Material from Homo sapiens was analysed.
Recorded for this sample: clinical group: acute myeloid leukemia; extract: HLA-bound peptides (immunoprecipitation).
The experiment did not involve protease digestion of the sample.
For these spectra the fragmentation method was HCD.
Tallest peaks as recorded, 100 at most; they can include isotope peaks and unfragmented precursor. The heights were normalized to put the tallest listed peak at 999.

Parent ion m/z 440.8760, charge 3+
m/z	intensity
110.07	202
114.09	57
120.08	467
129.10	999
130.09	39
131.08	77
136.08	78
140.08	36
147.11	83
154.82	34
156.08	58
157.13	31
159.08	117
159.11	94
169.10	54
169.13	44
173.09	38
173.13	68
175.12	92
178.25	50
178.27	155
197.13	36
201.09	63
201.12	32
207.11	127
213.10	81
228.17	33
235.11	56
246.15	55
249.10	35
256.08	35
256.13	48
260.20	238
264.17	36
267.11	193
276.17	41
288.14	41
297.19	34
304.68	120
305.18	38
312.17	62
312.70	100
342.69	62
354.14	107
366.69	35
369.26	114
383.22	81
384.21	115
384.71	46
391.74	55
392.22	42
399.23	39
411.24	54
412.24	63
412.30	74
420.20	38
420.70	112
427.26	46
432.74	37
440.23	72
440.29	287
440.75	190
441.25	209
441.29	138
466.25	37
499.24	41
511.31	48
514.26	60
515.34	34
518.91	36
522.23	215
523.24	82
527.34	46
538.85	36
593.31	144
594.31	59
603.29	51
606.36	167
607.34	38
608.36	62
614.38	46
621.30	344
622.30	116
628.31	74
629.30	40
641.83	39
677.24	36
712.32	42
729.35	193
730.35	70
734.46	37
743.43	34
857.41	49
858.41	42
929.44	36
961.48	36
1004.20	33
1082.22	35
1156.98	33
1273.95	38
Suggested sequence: ASFSAQTNMHAR
Probability correct: 0.99
Alternative assignments: none close
Chemical formula: C54H85N19O18S | Calculated monoisotopic mass: 1319.6041 Da | Matched intensity: 21% | Backbone bonds with an ion: 8 of 11 | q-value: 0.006 | Source protein: Rho GTPase-activating protein 30 (ARHGAP30, Q7Z6I6) | Organism: Homo sapiens
Ions assigned:
  110.07 imm(H)
  120.08 imm(F)
  131.08 a2
  159.08 b2
  175.12 y1
  246.15 y2
  288.14 b3-H2O
  383.22 y3
  420.20 y7-H2O^2
  420.70 y7-NH3^2
  499.24 y9-H2O^2
  514.26 y4
  628.31 y5
  712.32 y6-NH3
  729.35 y6
  730.35 y6 isotope
  857.41 y7
  858.41 y7 isotope